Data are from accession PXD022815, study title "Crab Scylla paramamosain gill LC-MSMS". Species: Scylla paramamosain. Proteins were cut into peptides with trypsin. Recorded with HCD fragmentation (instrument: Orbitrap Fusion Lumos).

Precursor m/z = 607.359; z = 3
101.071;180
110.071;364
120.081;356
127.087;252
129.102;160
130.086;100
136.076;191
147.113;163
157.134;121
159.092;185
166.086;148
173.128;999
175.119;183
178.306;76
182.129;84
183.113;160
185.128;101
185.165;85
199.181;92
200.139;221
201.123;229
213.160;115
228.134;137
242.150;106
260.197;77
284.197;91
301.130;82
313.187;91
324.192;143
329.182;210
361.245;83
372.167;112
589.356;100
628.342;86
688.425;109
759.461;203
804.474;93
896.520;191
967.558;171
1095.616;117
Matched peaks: 147.113 = y1 +K | 260.197 = y2 +L | 361.245 = y3 +T | 589.356 = y5 +VE | 688.425 = y6 +V | 759.461 = y7 +A | 896.520 = y8 +H | 967.558 = y9 +A | 1095.616 = y10 +Q | 201.123 = b2 +SI | 329.182 = b3 +Q | 129.102 = y1-H2O | 130.086 = y1-NH3 | 183.113 = b2-H2O | 173.128 = a2 | 157.134 = int LA-CO | 185.128 = int LA | 185.165 = int VL-CO | 200.139 = int QV-CO | 213.160 = int VL | 228.134 = int QV | 242.150 = int IQ | 284.197 = int VLA | 313.187 = int AIQ | 101.071 = immonium Q | 110.071 = immonium H
Putative peptide: SIQVLAIQAHAVVETLK
Probability: 99%
Formula: C82H142N22O24 | Matched intensity: 69% | Cleavages seen: 11 of 16 | Protein match: Transferrin-like domain-containing protein (O3P69_000894, A0AAW0UVA1) | Organism: Scylla paramamosain | Measured neutral mass: 1819.055 Da | Order not shown by the fragments: S1-I2, V4-I7, V13-E14